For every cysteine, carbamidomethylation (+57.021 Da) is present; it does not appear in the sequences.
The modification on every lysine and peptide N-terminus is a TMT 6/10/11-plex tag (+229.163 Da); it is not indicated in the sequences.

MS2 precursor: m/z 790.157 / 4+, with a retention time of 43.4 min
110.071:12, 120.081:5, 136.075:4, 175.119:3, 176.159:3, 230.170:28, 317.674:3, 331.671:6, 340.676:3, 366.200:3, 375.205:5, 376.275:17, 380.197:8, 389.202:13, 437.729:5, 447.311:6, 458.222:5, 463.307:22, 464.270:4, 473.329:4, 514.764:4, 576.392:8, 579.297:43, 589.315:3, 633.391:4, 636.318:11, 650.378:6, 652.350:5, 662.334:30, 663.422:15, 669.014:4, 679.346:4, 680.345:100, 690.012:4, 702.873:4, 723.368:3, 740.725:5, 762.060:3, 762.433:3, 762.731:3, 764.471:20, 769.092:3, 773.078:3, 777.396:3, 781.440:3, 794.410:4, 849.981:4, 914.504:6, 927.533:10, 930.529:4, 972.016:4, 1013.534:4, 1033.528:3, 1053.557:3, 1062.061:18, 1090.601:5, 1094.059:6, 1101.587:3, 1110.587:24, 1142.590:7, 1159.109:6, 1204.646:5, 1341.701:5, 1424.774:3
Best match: SFDTPPPPM[Oxidation]DEKHNYYTSISK
Probability: 0.99
PTMs: oxidation on M9
Protein: Phosphoglycerate mutase 2 (Pgam2, O70250)
Location: 118-138
Taxon: Mus musculus
Interpreted peaks: 376.275 y1, 463.307 y2, 576.392 y3, 663.422 y4, 764.471 y5, 927.533 y6, 1090.601 y7, 1204.646 y8, 1341.701 y9, 849.981 y10(2+), 914.504 y11(2+), 972.016 y12(2+), 1094.059 y14(2+), 1142.590 y15(2+), 762.060 y15(3+), 794.410 y16(3+), 464.270 b2, 579.297 b3, 680.345 b4, 777.396 b5, 690.012 b14(3+), 1062.061 y14-CH4SO(2+), 1110.587 y15-CH4SO(2+), 662.334 b4-H2O, 652.350 a4, 389.202 int TSIS, 110.071 immonium H, 120.081 immonium F, 136.075 immonium Y, 230.170 tag ion

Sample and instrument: Taxon: Mus musculus. The sample: strain: C57BL/6N; sex: male and female mixed in TMT set. The protein sample was treated with trypsin for digestion. Mass spectrometer: Orbitrap Exploris 240. Fragmentation method: HCD.